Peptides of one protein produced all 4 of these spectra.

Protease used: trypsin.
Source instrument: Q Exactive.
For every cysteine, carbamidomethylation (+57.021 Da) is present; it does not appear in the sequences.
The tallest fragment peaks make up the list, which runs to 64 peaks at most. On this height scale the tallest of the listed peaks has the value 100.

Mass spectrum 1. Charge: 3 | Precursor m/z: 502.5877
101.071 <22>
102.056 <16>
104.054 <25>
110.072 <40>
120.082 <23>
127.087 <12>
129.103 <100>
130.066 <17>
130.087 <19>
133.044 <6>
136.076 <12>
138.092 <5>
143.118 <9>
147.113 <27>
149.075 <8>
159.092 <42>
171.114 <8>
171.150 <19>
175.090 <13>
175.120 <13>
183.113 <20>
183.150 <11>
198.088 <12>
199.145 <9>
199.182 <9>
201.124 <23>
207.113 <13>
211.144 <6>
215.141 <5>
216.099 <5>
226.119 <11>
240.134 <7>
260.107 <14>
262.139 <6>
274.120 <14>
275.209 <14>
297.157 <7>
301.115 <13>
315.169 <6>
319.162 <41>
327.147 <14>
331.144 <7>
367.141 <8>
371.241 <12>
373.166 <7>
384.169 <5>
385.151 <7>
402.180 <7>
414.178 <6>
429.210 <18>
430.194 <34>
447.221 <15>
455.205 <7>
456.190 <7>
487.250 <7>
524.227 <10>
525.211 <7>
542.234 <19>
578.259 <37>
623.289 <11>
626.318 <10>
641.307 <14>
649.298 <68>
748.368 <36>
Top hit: QSWASVVVAMQGDK
Estimated probability: 0.99
Lower-ranked matches: none close
Fragment matches:
- a1, 101.071
- imm(M), 104.054
- y1-H2O, 129.103
- y1-NH3, 130.087
- VA-CO internal, 143.118
- y1, 147.113
- imm(W), 159.092
- VA internal, 171.114
- VV-CO internal, 171.150
- b2-H2O, 198.088
- VV internal, 199.145
- b2, 216.099
- MQ internal, 260.107
- y2, 262.139
- SW internal, 274.120
- QGD internal, 301.115
- y3, 319.162
- AMQ internal, 331.144
- b3-H2O, 384.169
- b3-NH3, 385.151
- b3, 402.180
- y4-H2O, 429.210
- y4-NH3, 430.194
- y4, 447.221
- b4-H2O, 455.205
- b4-NH3, 456.190
- b5-H2O, 542.234
- y5, 578.259
- b6-H2O, 641.307
- y6, 649.298
- y7, 748.368

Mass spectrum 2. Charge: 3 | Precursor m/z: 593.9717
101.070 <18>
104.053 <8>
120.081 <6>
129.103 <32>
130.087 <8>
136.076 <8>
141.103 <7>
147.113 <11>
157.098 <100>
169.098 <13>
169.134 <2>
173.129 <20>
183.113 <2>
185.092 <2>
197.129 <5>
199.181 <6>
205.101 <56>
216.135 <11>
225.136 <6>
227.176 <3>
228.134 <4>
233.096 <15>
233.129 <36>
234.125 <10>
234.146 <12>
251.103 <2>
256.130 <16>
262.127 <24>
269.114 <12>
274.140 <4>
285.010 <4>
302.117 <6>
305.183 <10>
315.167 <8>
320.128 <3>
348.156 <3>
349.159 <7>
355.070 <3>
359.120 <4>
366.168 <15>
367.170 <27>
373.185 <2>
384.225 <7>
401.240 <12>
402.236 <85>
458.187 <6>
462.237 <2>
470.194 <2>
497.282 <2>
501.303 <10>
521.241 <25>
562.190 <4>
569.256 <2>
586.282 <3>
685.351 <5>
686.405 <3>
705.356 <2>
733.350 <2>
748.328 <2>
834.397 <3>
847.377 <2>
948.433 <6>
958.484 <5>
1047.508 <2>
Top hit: TMSLNFKDENVVPASK
Estimated probability: 0.99
Lower-ranked matches: none close
Fragment matches:
- imm(M), 104.053
- imm(F), 120.081
- y1-H2O, 129.103
- y1-NH3, 130.087
- y1, 147.113
- a2, 205.101
- y2-H2O, 216.135
- b2, 233.096
- y2, 234.146
- PAS internal, 256.130
- b3-H2O, 302.117
- y3, 305.183
- SLN internal, 315.167
- b3, 320.128
- DEN internal, 359.120
- y4-H2O, 384.225
- y4, 402.236
- DENV internal, 458.187
- SLNF internal, 462.237
- y5, 501.303
- y9, 958.484

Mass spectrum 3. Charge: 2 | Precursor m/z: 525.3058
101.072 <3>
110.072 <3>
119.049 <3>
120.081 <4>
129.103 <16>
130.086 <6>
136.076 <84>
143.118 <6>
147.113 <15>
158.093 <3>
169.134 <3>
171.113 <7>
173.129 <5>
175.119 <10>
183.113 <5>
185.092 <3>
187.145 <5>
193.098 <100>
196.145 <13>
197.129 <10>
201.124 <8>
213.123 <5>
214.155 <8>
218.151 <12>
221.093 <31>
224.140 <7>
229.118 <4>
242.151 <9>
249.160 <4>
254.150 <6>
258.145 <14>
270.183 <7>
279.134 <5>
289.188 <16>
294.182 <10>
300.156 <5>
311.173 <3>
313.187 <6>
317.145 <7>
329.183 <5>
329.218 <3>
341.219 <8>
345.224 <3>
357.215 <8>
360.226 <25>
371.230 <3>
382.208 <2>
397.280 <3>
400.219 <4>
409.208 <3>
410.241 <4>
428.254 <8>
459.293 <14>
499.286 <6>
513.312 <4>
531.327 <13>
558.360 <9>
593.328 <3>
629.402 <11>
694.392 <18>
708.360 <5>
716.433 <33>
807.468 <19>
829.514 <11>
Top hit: GYLSAVVAAAK
Estimated probability: 0.99
Lower-ranked matches: none close
Fragment matches:
- y1-H2O, 129.103
- y1-NH3, 130.086
- imm(Y), 136.076
- AV-CO internal, 143.118
- y1, 147.113
- AV internal, 171.113
- a2, 193.098
- y2-NH3, 201.124
- y2, 218.151
- b2, 221.093
- VAA internal, 242.151
- SAV internal, 258.145
- AVV internal, 270.183
- y3, 289.188
- VAAA internal, 313.187
- AVVA internal, 341.219
- SAVV internal, 357.215
- y4, 360.226
- LSAV internal, 371.230
- y5, 459.293
- y6, 558.360
- y7, 629.402
- y8, 716.433
- y9, 829.514

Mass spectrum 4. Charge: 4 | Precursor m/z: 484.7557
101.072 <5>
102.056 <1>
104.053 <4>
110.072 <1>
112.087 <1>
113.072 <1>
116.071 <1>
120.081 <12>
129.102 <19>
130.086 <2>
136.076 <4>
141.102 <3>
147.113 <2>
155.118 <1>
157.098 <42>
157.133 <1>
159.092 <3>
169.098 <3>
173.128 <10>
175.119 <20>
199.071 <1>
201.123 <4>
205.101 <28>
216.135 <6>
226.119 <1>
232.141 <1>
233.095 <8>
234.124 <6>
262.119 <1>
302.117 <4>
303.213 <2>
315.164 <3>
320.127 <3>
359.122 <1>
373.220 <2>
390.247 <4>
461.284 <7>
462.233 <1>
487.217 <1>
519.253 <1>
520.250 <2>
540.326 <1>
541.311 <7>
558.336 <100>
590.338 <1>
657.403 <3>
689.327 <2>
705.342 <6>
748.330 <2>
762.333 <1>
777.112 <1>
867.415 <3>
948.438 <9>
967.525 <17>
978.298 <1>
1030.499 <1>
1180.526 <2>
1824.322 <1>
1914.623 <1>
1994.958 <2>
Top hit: TMSLNFKDENVVPASKR
Estimated probability: 0.99
Lower-ranked matches: none close
Fragment matches:
- imm(E), 102.056
- imm(M), 104.053
- imm(R-NH3), 112.087
- imm(F), 120.081
- PA-CO internal, 141.102
- PA internal, 169.098
- SL-CO internal, 173.128
- y1, 175.119
- SL internal, 201.123
- a2, 205.101
- SK internal, 216.135
- b2, 233.095
- NF-CO internal, 234.124
- NF internal, 262.119
- b3-H2O, 302.117
- y2, 303.213
- SLN internal, 315.164
- b3, 320.127
- DEN internal, 359.122
- y3-NH3, 373.220
- y3, 390.247
- y4, 461.284
- SLNF internal, 462.233
- KDEN internal, 487.217
- y5-H2O, 540.326
- y5-NH3, 541.311
- y5, 558.336
- y6, 657.403
- b10, 1180.526

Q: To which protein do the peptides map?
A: FMN-binding protein (FUT82_10680, A0A0B7GSV5, Treponema phagedenis).

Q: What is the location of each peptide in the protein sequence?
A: QSWASVVVAMQGDK (43-56), TMSLNFKDENVVPASK (87-102), TMSLNFKDENVVPASKR (87-103), GYLSAVVAAAK (167-177).

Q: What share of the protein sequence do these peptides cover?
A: 23% of the protein: 42 of 180 residues.